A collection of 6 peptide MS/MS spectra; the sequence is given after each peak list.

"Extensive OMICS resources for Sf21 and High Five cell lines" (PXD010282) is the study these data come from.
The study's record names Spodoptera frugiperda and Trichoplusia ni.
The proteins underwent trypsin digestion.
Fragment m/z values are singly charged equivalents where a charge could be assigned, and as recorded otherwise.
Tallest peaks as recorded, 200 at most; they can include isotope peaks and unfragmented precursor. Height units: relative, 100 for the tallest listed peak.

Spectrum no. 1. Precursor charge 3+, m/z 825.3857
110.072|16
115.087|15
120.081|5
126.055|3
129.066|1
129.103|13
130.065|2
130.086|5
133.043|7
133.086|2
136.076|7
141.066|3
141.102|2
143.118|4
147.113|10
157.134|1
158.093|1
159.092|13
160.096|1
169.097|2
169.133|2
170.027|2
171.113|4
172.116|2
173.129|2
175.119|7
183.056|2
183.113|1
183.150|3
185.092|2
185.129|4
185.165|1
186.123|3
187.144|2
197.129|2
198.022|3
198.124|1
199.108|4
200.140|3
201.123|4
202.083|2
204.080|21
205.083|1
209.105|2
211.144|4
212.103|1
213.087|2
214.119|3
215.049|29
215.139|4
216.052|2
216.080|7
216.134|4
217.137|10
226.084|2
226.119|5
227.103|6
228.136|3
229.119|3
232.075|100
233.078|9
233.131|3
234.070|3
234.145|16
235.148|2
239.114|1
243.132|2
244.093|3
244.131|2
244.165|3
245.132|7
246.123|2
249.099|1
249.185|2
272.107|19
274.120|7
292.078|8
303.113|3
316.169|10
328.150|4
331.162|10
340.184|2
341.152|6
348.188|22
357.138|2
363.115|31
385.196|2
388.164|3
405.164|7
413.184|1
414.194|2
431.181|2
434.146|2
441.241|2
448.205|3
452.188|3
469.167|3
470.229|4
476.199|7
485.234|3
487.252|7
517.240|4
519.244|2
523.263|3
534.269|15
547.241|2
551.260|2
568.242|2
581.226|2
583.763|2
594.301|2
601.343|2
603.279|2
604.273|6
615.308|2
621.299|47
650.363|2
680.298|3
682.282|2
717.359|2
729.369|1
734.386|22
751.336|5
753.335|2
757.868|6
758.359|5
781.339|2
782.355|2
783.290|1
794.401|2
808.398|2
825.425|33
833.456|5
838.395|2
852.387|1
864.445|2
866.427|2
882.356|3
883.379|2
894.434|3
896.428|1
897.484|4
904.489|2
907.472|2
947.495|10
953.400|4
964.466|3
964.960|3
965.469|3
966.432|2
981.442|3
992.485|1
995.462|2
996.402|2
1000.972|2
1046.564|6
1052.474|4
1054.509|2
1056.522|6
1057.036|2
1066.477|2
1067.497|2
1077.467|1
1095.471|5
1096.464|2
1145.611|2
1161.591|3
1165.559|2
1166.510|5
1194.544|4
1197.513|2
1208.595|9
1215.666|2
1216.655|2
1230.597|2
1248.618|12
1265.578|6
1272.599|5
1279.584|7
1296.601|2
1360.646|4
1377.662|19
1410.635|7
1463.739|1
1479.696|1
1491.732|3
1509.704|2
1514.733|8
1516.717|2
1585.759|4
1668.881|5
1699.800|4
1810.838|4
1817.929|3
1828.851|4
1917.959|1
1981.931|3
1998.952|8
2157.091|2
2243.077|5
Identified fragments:
- 147.113: y(1)+
- 234.145: y(2)+
- 348.188: y(3)+
- 534.269: y(4)+
- 621.299: y(5)+
- 734.386: y(6)+
- 833.456: y(7)+
- 947.495: y(8)+
- 1046.564: y(9)+
- 1161.591: y(10)+
- 1248.618: y(11)+
- 1377.662: y(12)+
- 1514.733: y(13)+
- 757.868: y(13)++
- 1585.759: y(14)+
- 1699.800: y(15)+
- 1828.851: y(16)+
- 964.466: y(17)++
- 1998.952: y(18)+
- 1056.522: y(19)++
- 2243.077: y(20)+
- 232.075: b(2)+
- 363.115: b(3)+
- 476.199: b(4)+
- 547.241: b(5)+
- 129.103: y(1)-H2O+
- 130.086: y(1)-NH3+
- 216.134: y(2)-H2O+
- 331.162: y(3)-NH3+
- 517.240: y(4)-NH3+
- 604.273: y(5)-NH3+
- 717.359: y(6)-NH3+
- 1360.646: y(12)-NH3+
- 1810.838: y(16)-H2O+
- 1981.931: y(18)-NH3+
- 204.080: a(2)+
- 448.205: a(4)+
- 519.244: a(5)+
- 143.118: internal AV-CO
- 157.134: internal LA-CO
- 171.113: internal AV
- 173.129: internal IS-CO
- 183.113: internal IS-H2O
- 185.129: internal LA
- 186.123: internal VN-CO
- 201.123: internal IS
- 202.083: internal NS
- 209.105: internal AH
- 214.119: internal VN
- 217.137: internal ML-CO
- 226.084: internal EN-H2O
- 229.119: internal VE
- 244.093: internal EN
- 245.132: internal ML
- 246.123: internal SW-CO
- 274.120: internal SW
- 292.078: internal C[Carbamidomethyl]M
- 316.169: internal MLA
- 388.164: internal SWN
- 405.164: internal C[Carbamidomethyl]ML
- 452.188: internal ENAH
- 469.167: internal HESD
- 110.072: Imm-H
- 133.043: Imm-C(cam)
- 159.092: Imm-W
- 160.096: Imm-W isotope
- 205.083: a(2)+ isotope
- 233.078: b(2)+ isotope
- 235.148: y(2)+ isotope
- 964.960: y(17)++ isotope
- 965.469: y(17)++ 2nd isotope
Likeliest peptide: AC[Carbamidomethyl]MLAVENAHESDVNVISWNSK
Confidence: 99%
Monoisotopic mass: 2473.1366 Da
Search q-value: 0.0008
Order not shown by the fragments: A1-C2

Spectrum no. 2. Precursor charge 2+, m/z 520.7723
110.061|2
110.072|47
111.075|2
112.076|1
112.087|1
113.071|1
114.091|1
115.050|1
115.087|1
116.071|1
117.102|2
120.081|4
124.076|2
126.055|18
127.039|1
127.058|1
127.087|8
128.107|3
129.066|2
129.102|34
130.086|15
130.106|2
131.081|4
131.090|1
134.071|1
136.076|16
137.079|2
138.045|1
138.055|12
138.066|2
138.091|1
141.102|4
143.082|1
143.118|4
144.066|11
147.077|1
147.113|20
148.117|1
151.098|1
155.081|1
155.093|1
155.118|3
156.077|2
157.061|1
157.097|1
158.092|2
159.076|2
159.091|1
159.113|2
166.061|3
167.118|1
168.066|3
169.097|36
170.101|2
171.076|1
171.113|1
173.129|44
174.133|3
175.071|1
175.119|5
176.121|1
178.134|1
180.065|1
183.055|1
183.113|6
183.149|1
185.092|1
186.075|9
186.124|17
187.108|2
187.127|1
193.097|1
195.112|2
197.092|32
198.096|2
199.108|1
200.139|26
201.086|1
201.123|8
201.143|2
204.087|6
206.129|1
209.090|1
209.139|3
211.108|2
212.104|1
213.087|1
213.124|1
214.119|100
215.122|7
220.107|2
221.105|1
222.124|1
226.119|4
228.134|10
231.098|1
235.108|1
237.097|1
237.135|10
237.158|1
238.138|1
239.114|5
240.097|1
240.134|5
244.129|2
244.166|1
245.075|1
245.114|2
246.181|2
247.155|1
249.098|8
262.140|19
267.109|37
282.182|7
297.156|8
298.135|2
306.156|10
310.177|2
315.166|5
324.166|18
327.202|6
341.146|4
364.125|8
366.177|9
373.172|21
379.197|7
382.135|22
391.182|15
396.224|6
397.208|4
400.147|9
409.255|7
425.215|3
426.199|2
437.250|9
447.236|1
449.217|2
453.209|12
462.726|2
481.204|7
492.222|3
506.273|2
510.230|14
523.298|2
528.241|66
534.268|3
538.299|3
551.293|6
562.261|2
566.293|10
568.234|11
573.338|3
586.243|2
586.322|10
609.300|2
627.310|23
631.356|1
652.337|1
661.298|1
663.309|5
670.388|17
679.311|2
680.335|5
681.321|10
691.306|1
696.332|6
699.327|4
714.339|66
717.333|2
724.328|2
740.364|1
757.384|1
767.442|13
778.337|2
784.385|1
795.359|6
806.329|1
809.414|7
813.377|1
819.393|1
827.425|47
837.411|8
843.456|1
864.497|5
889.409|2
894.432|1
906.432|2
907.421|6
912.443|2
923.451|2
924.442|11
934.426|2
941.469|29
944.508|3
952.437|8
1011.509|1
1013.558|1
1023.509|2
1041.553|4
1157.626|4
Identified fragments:
- 147.113: y(1)+
- 262.140: y(2)+
- 391.182: y(3)+
- 528.241: y(4)+
- 627.310: y(5)+
- 714.339: y(6)+
- 827.425: y(7)+
- 941.469: y(8)+
- 214.119: b(2)+
- 327.202: b(3)+
- 894.432: b(8)+
- 129.102: y(1)-H2O+
- 130.086: y(1)-NH3+
- 244.129: y(2)-H2O+
- 245.114: y(2)-NH3+
- 373.172: y(3)-H2O+
- 510.230: y(4)-H2O+
- 609.300: y(5)-H2O+
- 696.332: y(6)-H2O+
- 809.414: y(7)-H2O+
- 923.451: y(8)-H2O+
- 924.442: y(8)-NH3+
- 462.726: y(8)-NH3++
- 197.092: b(2)-NH3+
- 310.177: b(3)-NH3+
- 396.224: b(4)-H2O+
- 397.208: b(4)-NH3+
- 186.124: a(2)+
- 159.113: internal SV-CO
- 169.097: internal SV-H2O
- 173.129: internal LS-CO
- 183.113: internal LS-H2O
- 187.108: internal SV
- 200.139: internal NL-CO
- 201.123: internal LS
- 209.139: internal VH-CO
- 228.134: internal NL
- 237.135: internal VH
- 239.114: internal HE-CO
- 245.075: internal ED
- 249.098: internal HE-H2O
- 267.109: internal HE
- 297.156: internal NLS-H2O
- 306.156: internal SVH-H2O
- 315.166: internal NLS
- 324.166: internal SVH
- 364.125: internal HED-H2O
- 366.177: internal VHE
- 382.135: internal HED
- 437.250: internal LSVH
- 453.209: internal SVHE
- 481.204: internal VHED
- 110.072: Imm-H
- 111.075: Imm-H isotope
- 130.106: y(1)-H2O+ isotope
- 131.090: y(1)-NH3+ isotope
- 148.117: y(1)+ isotope
- 170.101: internal SV-H2O isotope
- 174.133: internal LS-CO isotope
- 187.127: a(2)+ isotope
- 198.096: b(2)-NH3+ isotope
- 201.143: internal NL-CO isotope
- 215.122: b(2)+ isotope
- 238.138: internal VH isotope
Likeliest peptide: VNLSVHEDK
Confidence: 99%
Monoisotopic mass: 1039.5298 Da
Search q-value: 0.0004
Order not shown by the fragments: none

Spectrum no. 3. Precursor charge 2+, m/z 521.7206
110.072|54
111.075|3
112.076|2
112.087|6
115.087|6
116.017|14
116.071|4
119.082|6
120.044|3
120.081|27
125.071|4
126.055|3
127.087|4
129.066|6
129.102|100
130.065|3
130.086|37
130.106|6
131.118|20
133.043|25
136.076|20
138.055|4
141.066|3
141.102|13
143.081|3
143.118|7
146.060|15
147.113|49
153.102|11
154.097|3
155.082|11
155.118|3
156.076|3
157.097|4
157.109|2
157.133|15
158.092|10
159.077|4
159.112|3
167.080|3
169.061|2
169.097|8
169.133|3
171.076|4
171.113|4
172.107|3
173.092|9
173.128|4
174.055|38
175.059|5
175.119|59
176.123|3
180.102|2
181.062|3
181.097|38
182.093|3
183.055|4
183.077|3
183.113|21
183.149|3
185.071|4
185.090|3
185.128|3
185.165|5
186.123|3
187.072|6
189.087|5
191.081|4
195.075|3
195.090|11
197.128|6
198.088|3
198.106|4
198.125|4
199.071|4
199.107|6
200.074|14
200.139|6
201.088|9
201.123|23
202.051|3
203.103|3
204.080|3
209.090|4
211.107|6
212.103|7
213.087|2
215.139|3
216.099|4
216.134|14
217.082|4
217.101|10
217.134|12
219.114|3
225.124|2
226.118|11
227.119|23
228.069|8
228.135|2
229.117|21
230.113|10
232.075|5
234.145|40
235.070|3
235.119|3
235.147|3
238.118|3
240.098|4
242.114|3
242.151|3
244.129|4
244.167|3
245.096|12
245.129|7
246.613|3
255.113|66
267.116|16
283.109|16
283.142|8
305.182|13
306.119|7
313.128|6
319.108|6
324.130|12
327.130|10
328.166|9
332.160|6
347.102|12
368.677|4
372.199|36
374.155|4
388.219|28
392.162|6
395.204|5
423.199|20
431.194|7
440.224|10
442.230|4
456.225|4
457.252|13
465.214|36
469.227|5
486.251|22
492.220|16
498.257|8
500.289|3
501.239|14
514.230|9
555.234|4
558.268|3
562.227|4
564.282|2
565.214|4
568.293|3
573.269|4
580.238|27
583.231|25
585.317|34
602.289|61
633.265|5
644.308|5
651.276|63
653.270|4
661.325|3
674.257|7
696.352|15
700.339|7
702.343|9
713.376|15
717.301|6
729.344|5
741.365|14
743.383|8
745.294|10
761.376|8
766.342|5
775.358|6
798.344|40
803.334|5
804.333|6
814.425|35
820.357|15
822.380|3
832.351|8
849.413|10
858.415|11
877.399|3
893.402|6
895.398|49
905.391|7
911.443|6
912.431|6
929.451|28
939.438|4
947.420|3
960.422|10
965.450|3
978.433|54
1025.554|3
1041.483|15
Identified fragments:
- 147.113: y(1)+
- 234.145: y(2)+
- 305.182: y(3)+
- 465.214: y(4)+
- 580.238: y(5)+
- 651.276: y(6)+
- 798.344: y(7)+
- 895.398: y(8)+
- 245.096: b(2)+
- 392.162: b(3)+
- 129.102: y(1)-H2O+
- 130.086: y(1)-NH3+
- 216.134: y(2)-H2O+
- 562.227: y(5)-H2O+
- 633.265: y(6)-H2O+
- 181.097: b(2)-CH4SO+
- 328.166: b(3)-CH4SO+
- 374.155: b(3)-H2O+
- 514.230: b(5)-CH4SO+
- 674.257: b(6)-CH4SO+
- 745.294: b(7)-CH4SO+
- 217.101: a(2)+
- 319.108: internal C[Carbamidomethyl]AS
- 347.102: internal ADC[Carbamidomethyl]
- 431.194: internal PFAD
- 120.081: Imm-F
- 133.043: Imm-C(cam)
- 130.106: y(1)-H2O+ isotope
- 235.147: y(2)+ isotope
Likeliest peptide: M[Oxidation]PFADC[Carbamidomethyl]ASK
Confidence: 99%
Monoisotopic mass: 1041.4260 Da
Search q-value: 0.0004
Order not shown by the fragments: none

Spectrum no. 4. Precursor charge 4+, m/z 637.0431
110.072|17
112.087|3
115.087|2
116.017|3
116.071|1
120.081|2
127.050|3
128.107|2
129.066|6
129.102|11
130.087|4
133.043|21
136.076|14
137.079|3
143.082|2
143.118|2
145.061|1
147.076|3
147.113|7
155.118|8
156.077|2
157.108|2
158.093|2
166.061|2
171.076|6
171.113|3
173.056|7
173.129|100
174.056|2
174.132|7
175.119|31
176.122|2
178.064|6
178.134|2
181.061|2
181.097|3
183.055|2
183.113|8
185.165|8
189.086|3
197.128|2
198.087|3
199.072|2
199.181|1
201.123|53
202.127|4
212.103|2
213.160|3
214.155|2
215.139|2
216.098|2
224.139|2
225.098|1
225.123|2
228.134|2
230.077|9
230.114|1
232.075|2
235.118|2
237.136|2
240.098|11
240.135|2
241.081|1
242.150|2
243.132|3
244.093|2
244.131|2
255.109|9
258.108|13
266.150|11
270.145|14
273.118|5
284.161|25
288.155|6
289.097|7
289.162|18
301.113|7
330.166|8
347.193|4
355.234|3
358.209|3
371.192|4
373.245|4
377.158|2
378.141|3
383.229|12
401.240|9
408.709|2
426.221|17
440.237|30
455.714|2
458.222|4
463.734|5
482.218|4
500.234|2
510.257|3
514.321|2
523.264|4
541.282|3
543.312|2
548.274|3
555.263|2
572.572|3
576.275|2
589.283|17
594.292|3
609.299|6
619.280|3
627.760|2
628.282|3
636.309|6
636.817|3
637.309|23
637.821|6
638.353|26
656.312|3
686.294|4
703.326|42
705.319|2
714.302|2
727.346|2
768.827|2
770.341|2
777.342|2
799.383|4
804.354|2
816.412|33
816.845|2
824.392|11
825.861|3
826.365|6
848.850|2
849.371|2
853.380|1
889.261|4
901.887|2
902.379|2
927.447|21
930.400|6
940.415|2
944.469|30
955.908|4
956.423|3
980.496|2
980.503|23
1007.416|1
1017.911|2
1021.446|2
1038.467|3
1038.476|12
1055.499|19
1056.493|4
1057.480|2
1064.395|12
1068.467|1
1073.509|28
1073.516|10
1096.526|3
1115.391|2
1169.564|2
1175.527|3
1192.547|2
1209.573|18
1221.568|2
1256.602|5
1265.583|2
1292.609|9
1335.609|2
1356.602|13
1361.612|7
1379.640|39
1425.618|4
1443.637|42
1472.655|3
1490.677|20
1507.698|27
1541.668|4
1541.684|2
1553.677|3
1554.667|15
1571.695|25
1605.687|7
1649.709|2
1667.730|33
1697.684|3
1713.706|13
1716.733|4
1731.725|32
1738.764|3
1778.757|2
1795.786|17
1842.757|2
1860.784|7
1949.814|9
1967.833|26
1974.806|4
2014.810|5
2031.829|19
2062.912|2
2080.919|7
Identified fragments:
- 175.119: y(1)+
- 440.237: y(3)+
- 555.263: y(4)+
- 656.312: y(5)+
- 727.346: y(6)+
- 824.392: y(7)+
- 980.503: y(8)+
- 548.274: y(9)++
- 1209.573: y(10)+
- 1356.602: y(11)+
- 1443.637: y(12)+
- 1571.695: y(13)+
- 1731.725: y(14)+
- 901.887: y(15)++
- 930.400: y(16)++
- 1974.806: y(17)+
- 2031.829: y(18)+
- 201.123: b(2)+
- 401.240: b(4)+
- 514.321: b(5)+
- 157.108: y(1)-H2O+
- 158.093: y(1)-NH3+
- 1192.547: y(10)-NH3+
- 1292.609: y(11)-CH4SO+
- 1379.640: y(12)-CH4SO+
- 1425.618: y(12)-H2O+
- 1507.698: y(13)-CH4SO+
- 1553.677: y(13)-H2O+
- 1554.667: y(13)-NH3+
- 777.342: y(13)-H2O++
- 1667.730: y(14)-CH4SO+
- 1713.706: y(14)-H2O+
- 1738.764: y(15)-CH4SO+
- 1795.786: y(16)-CH4SO+
- 1842.757: y(16)-NH3+
- 1967.833: y(18)-CH4SO+
- 2014.810: y(18)-NH3+
- 1007.416: y(18)-H2O++
- 2080.919: y(19)-CH4SO+
- 183.113: b(2)-H2O+
- 284.161: b(3)-H2O+
- 383.229: b(4)-H2O+
- 173.129: a(2)+
- 373.245: a(4)+
- 230.077: internal GDG
- 244.093: internal DGA
- 270.145: internal PAT
- 288.155: internal STV
- 289.097: internal GAC[Carbamidomethyl]
- 301.113: internal GDGA
- 110.072: Imm-H
- 112.087: Imm-R-NH3
- 133.043: Imm-C(cam)
- 174.132: a(2)+ isotope
- 176.122: y(1)+ isotope
- 202.127: b(2)+ isotope
Likeliest peptide: ISTVIGDGAC[Carbamidomethyl]QSM[Oxidation]NDRPATDQHR
Confidence: 99%
Monoisotopic mass: 2544.1445 Da
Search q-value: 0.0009
Order not shown by the fragments: I1-S2, T3-V4, Q21-H22

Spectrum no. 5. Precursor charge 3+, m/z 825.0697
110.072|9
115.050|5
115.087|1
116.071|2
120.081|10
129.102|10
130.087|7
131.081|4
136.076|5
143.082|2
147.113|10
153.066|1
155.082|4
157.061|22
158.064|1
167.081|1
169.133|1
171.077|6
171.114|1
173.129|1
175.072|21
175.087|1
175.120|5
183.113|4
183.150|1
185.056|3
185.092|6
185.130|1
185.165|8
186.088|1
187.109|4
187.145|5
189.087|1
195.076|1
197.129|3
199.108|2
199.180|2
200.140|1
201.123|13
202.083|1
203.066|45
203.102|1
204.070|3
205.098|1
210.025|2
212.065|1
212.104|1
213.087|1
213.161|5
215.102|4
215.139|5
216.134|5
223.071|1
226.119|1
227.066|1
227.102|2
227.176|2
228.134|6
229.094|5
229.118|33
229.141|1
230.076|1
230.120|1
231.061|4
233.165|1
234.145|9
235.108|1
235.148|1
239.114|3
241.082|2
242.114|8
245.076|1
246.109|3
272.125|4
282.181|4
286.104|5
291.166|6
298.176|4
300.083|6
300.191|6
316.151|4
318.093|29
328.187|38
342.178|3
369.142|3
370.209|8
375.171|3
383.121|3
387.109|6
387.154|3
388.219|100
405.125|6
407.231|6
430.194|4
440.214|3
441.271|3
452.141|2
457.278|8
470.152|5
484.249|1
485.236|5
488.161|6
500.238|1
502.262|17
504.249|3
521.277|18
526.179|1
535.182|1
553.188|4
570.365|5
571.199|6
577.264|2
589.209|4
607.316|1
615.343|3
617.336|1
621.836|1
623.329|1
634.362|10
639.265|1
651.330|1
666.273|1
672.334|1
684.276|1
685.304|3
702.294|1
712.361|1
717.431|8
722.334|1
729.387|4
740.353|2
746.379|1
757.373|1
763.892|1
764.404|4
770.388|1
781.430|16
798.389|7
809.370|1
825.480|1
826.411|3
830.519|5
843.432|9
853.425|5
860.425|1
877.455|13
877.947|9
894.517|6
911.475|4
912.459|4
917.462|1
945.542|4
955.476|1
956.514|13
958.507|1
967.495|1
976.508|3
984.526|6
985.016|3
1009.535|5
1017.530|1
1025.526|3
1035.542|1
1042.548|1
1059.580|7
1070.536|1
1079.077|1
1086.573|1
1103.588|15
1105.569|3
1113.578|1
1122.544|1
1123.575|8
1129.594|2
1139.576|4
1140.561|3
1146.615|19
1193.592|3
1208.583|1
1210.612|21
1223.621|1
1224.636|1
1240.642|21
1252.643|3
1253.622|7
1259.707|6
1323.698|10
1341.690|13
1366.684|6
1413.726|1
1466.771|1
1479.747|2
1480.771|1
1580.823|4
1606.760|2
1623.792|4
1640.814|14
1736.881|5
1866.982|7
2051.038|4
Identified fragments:
- 147.113: y(1)+
- 234.145: y(2)+
- 291.166: y(3)+
- 388.219: y(4)+
- 502.262: y(5)+
- 615.343: y(6)+
- 729.387: y(7)+
- 843.432: y(8)+
- 956.514: y(9)+
- 1103.588: y(10)+
- 1240.642: y(11)+
- 1341.690: y(12)+
- 763.892: y(14)++
- 1640.814: y(15)+
- 877.455: y(16)++
- 1866.982: y(17)+
- 984.526: y(18)++
- 1193.592: y(22)++
- 203.066: b(2)+
- 318.093: b(3)+
- 405.125: b(4)+
- 129.102: y(1)-H2O+
- 130.087: y(1)-NH3+
- 216.134: y(2)-H2O+
- 370.209: y(4)-H2O+
- 484.249: y(5)-H2O+
- 485.236: y(5)-NH3+
- 712.361: y(7)-NH3+
- 1223.621: y(11)-NH3+
- 1623.792: y(15)-NH3+
- 1736.881: y(16)-NH3+
- 185.056: b(2)-H2O+
- 300.083: b(3)-H2O+
- 488.161: b(5)-H2O+
- 589.209: b(6)-H2O+
- 702.294: b(7)-H2O+
- 175.072: a(2)+
- 155.082: internal PG
- 171.077: internal ST-H2O
- 185.092: internal TT-H2O
- 186.088: internal NA
- 187.145: internal TL-CO
- 189.087: internal ST
- 197.129: internal TL-H2O
- 199.180: internal LL-CO
- 200.140: internal LN-CO
- 203.102: internal TT
- 212.104: internal NP
- 215.139: internal TL
- 227.176: internal LL
- 228.134: internal LN
- 229.094: internal NN
- 231.061: internal DD
- 239.114: internal TH
- 242.114: internal PGS
- 342.178: internal LNN
- 110.072: Imm-H
- 120.081: Imm-F
- 204.070: b(2)+ isotope
- 235.148: y(2)+ isotope
Likeliest peptide: SDDSTTLLNNATHFLNNLNPGSK
Confidence: 99%
Monoisotopic mass: 2472.1881 Da
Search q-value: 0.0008
Order not shown by the fragments: N10-A11

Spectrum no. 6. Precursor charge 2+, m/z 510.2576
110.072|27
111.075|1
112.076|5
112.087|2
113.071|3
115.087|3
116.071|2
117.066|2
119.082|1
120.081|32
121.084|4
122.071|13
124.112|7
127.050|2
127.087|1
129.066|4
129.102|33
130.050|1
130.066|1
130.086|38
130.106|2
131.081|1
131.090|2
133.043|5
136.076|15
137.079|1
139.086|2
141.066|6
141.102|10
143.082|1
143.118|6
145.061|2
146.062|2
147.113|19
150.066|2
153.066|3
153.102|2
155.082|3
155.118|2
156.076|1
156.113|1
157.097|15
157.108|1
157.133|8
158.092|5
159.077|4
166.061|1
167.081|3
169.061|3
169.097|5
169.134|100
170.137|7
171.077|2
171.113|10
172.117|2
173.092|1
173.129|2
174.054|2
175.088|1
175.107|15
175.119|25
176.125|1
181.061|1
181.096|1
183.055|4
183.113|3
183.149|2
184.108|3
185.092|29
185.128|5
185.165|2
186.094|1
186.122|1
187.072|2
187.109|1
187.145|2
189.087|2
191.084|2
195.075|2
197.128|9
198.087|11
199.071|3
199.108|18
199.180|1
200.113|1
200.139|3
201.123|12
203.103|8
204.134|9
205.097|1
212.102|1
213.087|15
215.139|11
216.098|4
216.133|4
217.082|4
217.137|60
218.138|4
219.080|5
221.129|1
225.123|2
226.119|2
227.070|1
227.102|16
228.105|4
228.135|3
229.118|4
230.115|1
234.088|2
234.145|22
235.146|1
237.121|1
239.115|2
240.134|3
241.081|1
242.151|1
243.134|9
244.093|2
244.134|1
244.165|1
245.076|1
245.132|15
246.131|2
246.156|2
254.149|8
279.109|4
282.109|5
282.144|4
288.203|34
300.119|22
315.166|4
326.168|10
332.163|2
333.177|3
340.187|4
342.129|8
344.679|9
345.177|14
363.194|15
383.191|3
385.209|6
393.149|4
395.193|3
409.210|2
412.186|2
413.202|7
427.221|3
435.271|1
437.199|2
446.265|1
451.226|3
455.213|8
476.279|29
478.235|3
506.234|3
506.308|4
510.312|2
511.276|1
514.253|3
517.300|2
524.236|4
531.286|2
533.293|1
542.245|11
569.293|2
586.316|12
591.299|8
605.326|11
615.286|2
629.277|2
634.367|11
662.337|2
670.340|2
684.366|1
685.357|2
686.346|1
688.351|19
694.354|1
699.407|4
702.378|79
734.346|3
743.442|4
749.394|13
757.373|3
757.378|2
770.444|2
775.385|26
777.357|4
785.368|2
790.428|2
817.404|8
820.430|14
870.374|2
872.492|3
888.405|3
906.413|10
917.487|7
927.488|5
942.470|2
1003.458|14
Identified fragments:
- 147.113: y(1)+
- 234.145: y(2)+
- 591.299: y(5)+
- 688.351: y(6)+
- 344.679: y(6)++
- 775.385: y(7)+
- 245.132: b(2)+
- 332.163: b(3)+
- 129.102: y(1)-H2O+
- 130.086: y(1)-NH3+
- 216.133: y(2)-H2O+
- 345.177: y(3)-H2O+
- 670.340: y(6)-H2O+
- 757.373: y(7)-H2O+
- 888.405: y(8)-H2O+
- 217.137: a(2)+
- 282.109: internal SPD-H2O
- 300.119: internal SPD
- 413.202: internal SPDL
- 455.213: internal PDLE
- 542.245: internal PDLES
- 131.090: y(1)-NH3+ isotope
- 218.138: a(2)+ isotope
- 235.146: y(2)+ isotope
Likeliest peptide: LMSPDLESK
Confidence: 99%
Monoisotopic mass: 1018.5005 Da
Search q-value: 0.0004
Order not shown by the fragments: L1-M2, D5-E7